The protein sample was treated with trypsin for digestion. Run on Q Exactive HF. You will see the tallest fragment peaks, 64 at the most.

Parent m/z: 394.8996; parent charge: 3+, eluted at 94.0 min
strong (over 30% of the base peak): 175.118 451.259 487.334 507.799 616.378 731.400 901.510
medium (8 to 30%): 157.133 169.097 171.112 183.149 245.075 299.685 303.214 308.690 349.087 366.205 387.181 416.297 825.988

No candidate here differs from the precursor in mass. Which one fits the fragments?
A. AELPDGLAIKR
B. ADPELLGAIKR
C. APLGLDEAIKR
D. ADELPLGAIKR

C, that is, APLGLDEAIKR.

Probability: 99%
Fragment annotation: 731.400 -> y6, 451.259 -> y8^2, 487.334 -> y4, 616.378 -> y5, 175.118 -> y1, 901.510 -> y8, 507.799 -> y9^2, 416.297 -> y3, 299.685 -> y5-18^2, 171.112 -> internal LG, 169.097 -> b2, 366.205 -> y6^2, 303.214 -> y2, 245.075 -> internal DE, 308.690 -> y5^2